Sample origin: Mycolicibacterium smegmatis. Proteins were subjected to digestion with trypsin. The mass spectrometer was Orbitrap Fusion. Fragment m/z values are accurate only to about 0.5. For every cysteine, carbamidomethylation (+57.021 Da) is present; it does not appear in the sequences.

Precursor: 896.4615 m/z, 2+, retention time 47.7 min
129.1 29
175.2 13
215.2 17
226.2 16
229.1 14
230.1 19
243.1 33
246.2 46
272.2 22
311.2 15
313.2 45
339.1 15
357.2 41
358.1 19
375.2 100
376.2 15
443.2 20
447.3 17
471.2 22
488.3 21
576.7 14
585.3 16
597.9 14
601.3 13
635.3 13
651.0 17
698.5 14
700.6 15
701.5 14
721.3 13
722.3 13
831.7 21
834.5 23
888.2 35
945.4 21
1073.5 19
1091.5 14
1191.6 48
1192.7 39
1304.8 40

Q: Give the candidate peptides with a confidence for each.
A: {"MNELLTQQLTDETKK": "99%"}

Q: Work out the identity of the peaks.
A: b3 (375.2) | y10 (1191.6) | b2 (246.2) | b3-H2O (357.2) | y11 (1304.8) | y10 M+1 (1192.7) | y1-H2O (129.1) | y7 (834.5) | b4-NH3 (471.2) | y8-NH3 (945.4) | b4 (488.3) | y9-NH3 (1073.5) | y12-H2O++ (700.6) | b2-NH3 (229.1) | y6 (721.3) | b5 (601.3)

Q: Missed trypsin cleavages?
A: 1 missed, following K14.

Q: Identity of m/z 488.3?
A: The identity of the m/z 488.3 peak is b4: the first 4 residues (MNEL), charge 1+.

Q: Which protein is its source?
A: Extracellular solute-binding protein, family protein 5, putative (MSMEG_0643, A0QQ65), residues 485 to 499.

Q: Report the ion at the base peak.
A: The signal at m/z 375.2 corresponds to b3, namely the first 3 residues (MNE), charge 1+.